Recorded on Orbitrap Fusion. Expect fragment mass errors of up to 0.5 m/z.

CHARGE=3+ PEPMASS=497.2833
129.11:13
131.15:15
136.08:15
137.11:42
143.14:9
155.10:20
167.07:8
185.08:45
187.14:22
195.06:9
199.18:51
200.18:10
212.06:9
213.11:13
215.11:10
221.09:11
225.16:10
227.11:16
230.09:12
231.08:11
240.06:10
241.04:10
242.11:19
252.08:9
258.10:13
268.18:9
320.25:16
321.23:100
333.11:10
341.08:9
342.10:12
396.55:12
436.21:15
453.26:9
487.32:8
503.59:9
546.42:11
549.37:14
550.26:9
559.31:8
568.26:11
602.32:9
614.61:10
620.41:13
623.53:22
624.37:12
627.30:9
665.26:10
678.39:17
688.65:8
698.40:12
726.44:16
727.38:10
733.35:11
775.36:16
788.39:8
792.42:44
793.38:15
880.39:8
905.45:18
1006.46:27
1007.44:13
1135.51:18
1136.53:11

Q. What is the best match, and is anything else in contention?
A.
* ILQETLNELDK(+8.01)R(+10.01) - 99%

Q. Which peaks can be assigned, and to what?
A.
321.23 y2
199.18 a2
185.08 y1
792.42 y6
1006.46 y8
1135.51 y9
905.45 y7
678.39 y5
775.36 y6-NH3
227.11 b2
793.38 y6 isotope
436.21 y3
549.37 y4
1007.44 y8 isotope
698.40 b6
1136.53 y9 isotope
568.26 y9^2+ or b5-NH3
453.26 y7^2+
167.07 y1-H2O
559.31 y9-H2O^2+
688.65 y11^2+

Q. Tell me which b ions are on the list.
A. b2 and b6.

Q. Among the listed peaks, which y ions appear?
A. y1, y2, y3, y4, y5, y6, y7, y8, y9 and y11.